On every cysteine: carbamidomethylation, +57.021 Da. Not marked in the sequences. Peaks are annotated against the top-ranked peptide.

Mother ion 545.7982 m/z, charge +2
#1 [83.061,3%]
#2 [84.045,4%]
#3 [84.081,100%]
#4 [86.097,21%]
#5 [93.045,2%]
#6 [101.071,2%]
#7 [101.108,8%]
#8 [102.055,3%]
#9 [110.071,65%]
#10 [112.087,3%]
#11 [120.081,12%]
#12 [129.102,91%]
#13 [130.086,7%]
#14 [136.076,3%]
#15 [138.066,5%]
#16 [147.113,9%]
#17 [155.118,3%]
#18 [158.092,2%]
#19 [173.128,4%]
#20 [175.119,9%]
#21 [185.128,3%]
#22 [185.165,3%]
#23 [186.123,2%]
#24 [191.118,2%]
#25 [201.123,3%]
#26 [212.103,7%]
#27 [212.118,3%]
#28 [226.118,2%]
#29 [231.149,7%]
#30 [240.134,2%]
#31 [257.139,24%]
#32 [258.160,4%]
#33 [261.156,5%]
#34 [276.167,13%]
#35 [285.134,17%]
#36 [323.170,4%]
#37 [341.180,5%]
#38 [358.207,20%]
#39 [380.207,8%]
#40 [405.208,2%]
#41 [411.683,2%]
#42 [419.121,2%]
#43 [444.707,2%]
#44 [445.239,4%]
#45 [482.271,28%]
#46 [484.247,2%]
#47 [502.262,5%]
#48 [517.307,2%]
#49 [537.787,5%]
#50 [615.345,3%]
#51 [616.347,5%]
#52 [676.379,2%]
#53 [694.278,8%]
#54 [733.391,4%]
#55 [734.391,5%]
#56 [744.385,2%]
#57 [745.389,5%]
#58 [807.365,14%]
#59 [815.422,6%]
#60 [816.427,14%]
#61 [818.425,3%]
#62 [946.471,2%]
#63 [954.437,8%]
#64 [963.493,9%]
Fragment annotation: 84.045 (E-H2O immonium), 84.081 (K-NH3 immonium), 86.097 (L/I immonium), 101.108 (a1), 102.055 (E immonium), 120.081 (F immonium), 129.102 (y1-H2O), 130.086 (y1-NH3), 147.113 (y1), 258.160 (b2-H2O), 261.156 (y2), 276.167 (b2), 341.180 (y3-NH3), 358.207 (y3), 445.239 (y4), 484.247 (y5-H2O), 502.262 (y5), 615.345 (y6), 733.391 (b7), 744.385 (y7), 815.422 (y8)
Sequence: KFAELGSPNK, high
Calculated mass: 1089.5819 Da
Error: -0.0 ppm
From protein: Cytosolic non-specific dipeptidase (CNDP2, A0A671W6L7)
Position in protein: 364-373
Protein's organism: Sparus aurata
Neutral mass: 1089.582 Da

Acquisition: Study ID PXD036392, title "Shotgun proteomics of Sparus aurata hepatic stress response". Organism(s): Sparus aurata. The digestion used trypsin. Analysis was carried out on Q Exactive.